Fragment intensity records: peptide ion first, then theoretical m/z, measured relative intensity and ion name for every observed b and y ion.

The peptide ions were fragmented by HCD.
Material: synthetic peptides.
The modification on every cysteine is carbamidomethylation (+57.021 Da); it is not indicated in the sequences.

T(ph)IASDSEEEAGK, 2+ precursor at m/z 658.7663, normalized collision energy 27
147.113	20	y(1)
204.134	70	y(2)
275.171	60	y(3)
295.105	70	b(2)
366.142	40	b(3)
404.214	40	y(4)
511.717	60	y(10)++
533.257	60	y(5)
568.259	80	y(11)++
662.299	50	y(6)
749.331	230	y(7)
864.358	170	y(8)
951.390	609	y(9)
1022.427	999	y(10)
1135.511	230	y(11)

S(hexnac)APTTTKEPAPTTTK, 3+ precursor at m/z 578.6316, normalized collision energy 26
147.113	10	y(1)
248.160	20	y(2)
349.208	10	y(3)
358.203	30	y(7)++
547.309	50	y(5)
587.819	20	y(11)++
686.870	999	y(13)++
715.398	100	y(7)
722.388	20	y(14)++
844.441	40	y(8)
972.536	20	y(9)
1073.584	20	y(10)
1174.631	10	y(11)
1372.732	30	y(13)

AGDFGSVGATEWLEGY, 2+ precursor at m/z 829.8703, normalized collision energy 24
182.081	729	y(1)
239.103	999	y(2)
244.093	70	b(3)
368.145	370	y(3)
391.161	40	b(4)
448.183	110	b(5)
481.229	230	y(4)
535.215	140	b(6)
634.283	290	b(7)
667.309	210	y(5)
691.305	70	b(8)
762.342	180	b(9)
796.351	70	y(6)
863.389	90	b(10)
897.399	110	y(7)
992.432	180	b(11)
1025.457	140	y(9)
1124.526	60	y(10)
1178.511	260	b(12)
1211.558	20	y(11)
1291.595	200	b(13)
1415.648	30	y(13)
1420.638	200	b(14)
1477.659	70	b(15)

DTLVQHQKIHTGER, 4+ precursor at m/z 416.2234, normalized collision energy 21
217.082	100	b(2)
300.148	10	y(5)++
330.166	10	b(3)
361.183	10	y(3)
369.200	20	y(9)+++
411.886	50	y(10)+++
444.909	380	y(11)+++
462.231	20	y(4)
482.604	999	y(12)+++
484.767	10	y(8)++
516.286	60	y(13)+++
553.297	50	y(9)++
617.326	30	y(10)++

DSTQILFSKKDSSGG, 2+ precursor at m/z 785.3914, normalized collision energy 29
133.061	30	y(2)
203.066	150	b(2)
220.093	50	y(3)
304.114	70	b(3)
432.173	769	b(4)
513.267	100	y(10)++
545.257	579	b(5)
550.247	270	y(6)
569.809	120	y(11)++
632.333	50	b(11)++
633.838	270	y(12)++
658.341	240	b(6)
675.849	200	b(12)++
678.342	200	y(7)
684.362	280	y(13)++
747.875	60	b(14)++
765.374	679	y(8)
912.442	899	y(9)
1025.526	999	y(10)
1138.610	360	y(11)

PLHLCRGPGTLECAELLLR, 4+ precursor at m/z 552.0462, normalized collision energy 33
175.119	280	y(1)
201.147	20	y(3)++
211.144	30	b(2)
257.689	30	y(4)++
288.203	350	y(2)
348.203	130	b(3)
363.859	10	b(10)+++
401.287	719	y(3)
437.744	30	y(7)++
444.568	40	b(12)+++
461.287	50	b(4)
494.761	60	b(9)++
514.371	999	y(4)
545.285	559	b(10)++
601.827	470	b(11)++
621.318	20	b(5)
643.414	789	y(5)
666.348	819	b(12)++
714.451	420	y(6)
746.363	320	b(13)++
777.419	30	b(6)
781.882	200	b(14)++
834.440	40	b(7)
846.403	230	b(15)++
874.482	140	y(7)
902.945	20	b(16)++
1003.524	30	y(8)
1089.562	20	b(10)
1202.646	20	b(11)
1331.689	30	b(12)